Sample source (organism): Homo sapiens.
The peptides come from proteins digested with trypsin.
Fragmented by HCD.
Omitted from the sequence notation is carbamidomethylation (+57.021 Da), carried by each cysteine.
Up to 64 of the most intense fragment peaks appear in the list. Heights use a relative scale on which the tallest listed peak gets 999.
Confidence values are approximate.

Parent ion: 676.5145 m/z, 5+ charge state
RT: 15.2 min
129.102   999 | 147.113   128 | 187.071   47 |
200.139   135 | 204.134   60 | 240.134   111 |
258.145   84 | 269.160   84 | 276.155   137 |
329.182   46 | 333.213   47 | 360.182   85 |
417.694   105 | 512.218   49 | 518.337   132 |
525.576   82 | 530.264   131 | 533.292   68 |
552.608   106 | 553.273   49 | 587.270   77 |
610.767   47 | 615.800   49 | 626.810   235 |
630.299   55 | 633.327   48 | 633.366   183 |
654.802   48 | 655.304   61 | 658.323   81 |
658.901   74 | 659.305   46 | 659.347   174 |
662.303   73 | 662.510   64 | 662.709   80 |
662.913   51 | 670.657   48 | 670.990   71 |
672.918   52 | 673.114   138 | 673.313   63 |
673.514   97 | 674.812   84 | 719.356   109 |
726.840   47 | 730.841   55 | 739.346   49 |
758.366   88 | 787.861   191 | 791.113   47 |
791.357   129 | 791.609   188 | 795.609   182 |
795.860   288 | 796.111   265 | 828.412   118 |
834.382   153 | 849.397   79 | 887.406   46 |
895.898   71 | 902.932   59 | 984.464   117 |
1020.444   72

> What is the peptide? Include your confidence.
AKEEEKEEKEETKSEPEKAEGEDGEKEEK (prob. 99%)

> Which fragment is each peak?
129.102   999 [y1-H2O] | 147.113   128 [y1] | 187.071   47 [?] |
200.139   135 [b2] | 204.134   60 [?] | 240.134   111 [?] |
258.145   84 [y2-H2O] | 269.160   84 [?] | 276.155   137 [y2] |
329.182   46 [b3] | 333.213   47 [?] | 360.182   85 [y6²⁺] |
417.694   105 [y7²⁺] | 512.218   49 [?] | 518.337   132 [?] |
525.576   82 [y14³⁺] | 530.264   131 [b13³⁺] | 533.292   68 [y4] |
552.608   106 [?] | 553.273   49 [?] | 587.270   77 [b5] |
610.767   47 [y11²⁺] | 615.800   49 [b10²⁺] | 626.810   235 [?] |
630.299   55 [?] | 633.327   48 [?] | 633.366   183 [?] |
654.802   48 [?] | 655.304   61 [?] | 658.323   81 [?] |
658.901   74 [?] | 659.305   46 [?] | 659.347   174 [?] |
662.303   73 [?] | 662.510   64 [?] | 662.709   80 [?] |
662.913   51 [?] | 670.657   48 [?] | 670.990   71 [?] |
672.918   52 [prec-H2O⁵⁺] | 673.114   138 [prec-NH3⁵⁺] | 673.313   63 [prec-NH3⁵⁺ iso1] |
673.514   97 [prec-NH3⁵⁺ iso2] | 674.812   84 [y12²⁺] | 719.356   109 [y6] |
726.840   47 [?] | 730.841   55 [b12²⁺] | 739.346   49 [?] |
758.366   88 [?] | 787.861   191 [y14²⁺] | 791.113   47 [?] |
791.357   129 [?] | 791.609   188 [?] | 795.609   182 [?] |
795.860   288 [?] | 796.111   265 [?] | 828.412   118 [?] |
834.382   153 [y7] | 849.397   79 [?] | 887.406   46 [b23³⁺] |
895.898   71 [y16²⁺] | 902.932   59 [b15²⁺] | 984.464   117 [?] |
1020.444   72 [y9]

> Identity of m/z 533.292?
The m/z 533.292 peak is y4, meaning the last 4 residues (KEEK), charge 1+.

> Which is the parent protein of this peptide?
Ryanodine receptor 2 (RYR2, Q92736), residues 4424 to 4452.